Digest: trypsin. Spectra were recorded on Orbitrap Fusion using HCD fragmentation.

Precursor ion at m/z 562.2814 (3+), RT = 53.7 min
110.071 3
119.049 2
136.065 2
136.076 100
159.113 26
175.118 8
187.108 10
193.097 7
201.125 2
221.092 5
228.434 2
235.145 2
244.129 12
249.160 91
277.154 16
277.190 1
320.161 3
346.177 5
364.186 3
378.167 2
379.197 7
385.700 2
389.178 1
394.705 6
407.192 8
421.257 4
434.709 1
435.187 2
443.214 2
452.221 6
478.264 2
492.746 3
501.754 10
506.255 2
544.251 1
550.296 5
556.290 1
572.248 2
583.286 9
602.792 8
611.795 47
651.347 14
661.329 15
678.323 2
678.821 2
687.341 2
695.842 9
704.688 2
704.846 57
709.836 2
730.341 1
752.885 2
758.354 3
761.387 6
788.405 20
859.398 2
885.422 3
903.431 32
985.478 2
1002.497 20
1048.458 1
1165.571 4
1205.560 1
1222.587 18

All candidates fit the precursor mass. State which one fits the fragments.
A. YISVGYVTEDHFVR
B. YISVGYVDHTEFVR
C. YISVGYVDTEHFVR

B (YISVGYVDHTEFVR).

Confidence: 0.99
Fragment ions:
y(1)+	175.118
y(3)+	421.257
y(4)+	550.296
y(5)+	651.347
y(6)+	788.405
y(6)++	394.705
y(7)+	903.431
y(7)++	452.221
y(8)+	1002.497
y(8)++	501.754
y(9)+	1165.571
y(9)++	583.286
y(10)+	1222.587
y(10)++	611.795
y(11)++	661.329
y(12)++	704.846
y(13)++	761.387
b(2)+	277.154
b(3)+	364.186
y(6)-H2O++	385.700
y(7)-H2O+	885.422
y(7)-H2O++	443.214
y(8)-NH3+	985.478
y(8)-H2O++	492.746
y(10)-NH3+	1205.560
y(10)-H2O++	602.792
y(12)-H2O++	695.842
b(3)-H2O+	346.177
a(2)+	249.160
SV-CO internal	159.113
SV internal	187.108
GY-CO internal	193.097
IS internal	201.125
GY internal	221.092
SVG internal	244.129
VGY internal	320.161
YVD internal	378.167
SVGY internal	407.192
GYVD internal	435.187
immonium H	110.071
immonium Y	136.076